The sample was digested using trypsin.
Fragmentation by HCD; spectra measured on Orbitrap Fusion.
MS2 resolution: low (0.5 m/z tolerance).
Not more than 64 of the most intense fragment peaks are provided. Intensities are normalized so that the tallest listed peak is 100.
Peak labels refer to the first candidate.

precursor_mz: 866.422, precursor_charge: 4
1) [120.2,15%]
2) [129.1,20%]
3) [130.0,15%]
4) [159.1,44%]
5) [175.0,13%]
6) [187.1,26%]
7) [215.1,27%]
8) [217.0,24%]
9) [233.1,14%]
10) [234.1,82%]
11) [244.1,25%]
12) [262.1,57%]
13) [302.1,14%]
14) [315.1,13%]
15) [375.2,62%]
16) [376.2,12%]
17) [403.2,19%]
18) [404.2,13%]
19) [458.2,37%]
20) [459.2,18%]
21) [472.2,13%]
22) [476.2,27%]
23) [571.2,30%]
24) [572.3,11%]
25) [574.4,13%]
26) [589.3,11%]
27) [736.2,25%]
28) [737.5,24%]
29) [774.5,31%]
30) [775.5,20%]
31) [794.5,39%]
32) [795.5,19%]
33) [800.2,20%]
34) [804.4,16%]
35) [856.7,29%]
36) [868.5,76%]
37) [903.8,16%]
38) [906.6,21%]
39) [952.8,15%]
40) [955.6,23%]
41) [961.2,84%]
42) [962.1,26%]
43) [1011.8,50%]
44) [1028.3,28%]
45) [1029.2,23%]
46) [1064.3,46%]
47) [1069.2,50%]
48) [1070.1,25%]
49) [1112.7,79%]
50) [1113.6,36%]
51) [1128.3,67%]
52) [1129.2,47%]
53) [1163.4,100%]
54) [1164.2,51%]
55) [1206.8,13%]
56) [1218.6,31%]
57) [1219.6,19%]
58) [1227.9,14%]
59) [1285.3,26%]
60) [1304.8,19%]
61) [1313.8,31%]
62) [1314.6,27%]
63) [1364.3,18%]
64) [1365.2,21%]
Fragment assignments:
- y15++, 868.5
- y17++ +TW, 1011.8
- y18++ +D, 1069.2
- y19++ +S, 1112.7
- y20++ +T, 1163.4
- y21++ +E, 1227.9
- y22++ +N, 1285.3
- y23++ +G, 1313.8
- y24++ +T, 1364.3
- b2 +NF, 262.1
- b3 +I, 375.2
- b5 +TL, 589.3
- b6 +F, 736.2
- y23-H2O++, 1304.8
- b2-H2O, 244.1
- b5-H2O, 571.2
- a2, 234.1
- b4-H2O or y4-H2O, 458.2
- y4 or b4, 476.2
- F immonium, 120.2
- W immonium, 159.1
- b3 iso1, 376.2
- b5-H2O iso1, 572.3
ID: NFITLFTGNETSDTWFNAAIAMNKPW[+15.9949]SEKL (favoured, 65%); else NFITLFTGNETSDTWFNAAIAM[+15.9949]NKPWSEKL (outside chance, 30%)
The peaks do not settle the modification site.
Measured neutral mass: 3461.659 Da